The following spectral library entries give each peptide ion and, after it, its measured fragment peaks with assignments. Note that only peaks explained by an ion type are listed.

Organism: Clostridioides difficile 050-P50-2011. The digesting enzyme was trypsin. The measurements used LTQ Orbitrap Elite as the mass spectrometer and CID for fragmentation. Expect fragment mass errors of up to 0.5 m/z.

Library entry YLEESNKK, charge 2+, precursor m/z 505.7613
249.21	47	a2+
277.10	16	b2+
388.22	2	b3-H2O+
406.27	5	b3+
424.52	17	y7++
476.32	13	y4+
496.60	45	prec-H2O++
587.39	3	y5-H2O+
605.48	18	y5+
606.39	8	y5+ isotope
734.39	100	y6+
735.41	27	y6+ isotope
847.52	8	y7+
848.38	3	y7+ isotope
Conf.: fairly confident

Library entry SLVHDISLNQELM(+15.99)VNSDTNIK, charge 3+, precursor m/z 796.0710
475.41	22	y4+
519.54	23	y9++
618.79	43	b11++
665.48	35	b6+
666.41	20	b6+ isotope
675.43	20	b12++
677.53	42	y6+
749.00	45	b13++
761.67	53	y13++
773.51	39	y7-H2O+
855.71	20	b15++
865.69	23	b8+
890.63	52	y8+
956.64	45	b17++
979.77	46	b9+
1037.63	100	y9+
1038.73	26	y9+ isotope
1064.49	34	b19++
1120.87	81	b20++
1236.73	40	b11+
Conf.: confident

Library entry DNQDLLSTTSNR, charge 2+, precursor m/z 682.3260
376.21	5	y3+
473.22	7	b4+
477.33	11	y4+
478.32	4	y4+ isotope
569.28	4	b5-NH3+
578.36	16	y5+
586.34	7	b5+
665.29	100	y6+
666.33	19	y6+ isotope
673.33	15	prec-H2O++
699.40	20	b6+
778.42	27	y7+
779.56	8	y7+ isotope
786.43	7	b7+
787.47	5	b7+ isotope
891.63	10	y8+
970.59	4	b9-H2O+
1006.62	8	y9+
1007.69	4	y9+ isotope
1134.55	5	y10+
Conf.: confident

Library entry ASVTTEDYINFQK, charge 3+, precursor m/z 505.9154
359.24	25	b4+
422.30	14	y3+
434.34	20	b8++
464.30	9	y7++
490.82	44	b9++
519.33	14	y4-NH3+
536.36	100	y4+
537.30	20	y4+ isotope
579.31	15	y9++
629.80	21	y10++
649.42	51	y5+
650.52	11	y5+ isotope
679.53	36	y11++
704.43	43	b7+
867.42	53	b8+
868.51	10	b8+ isotope
Conf.: confident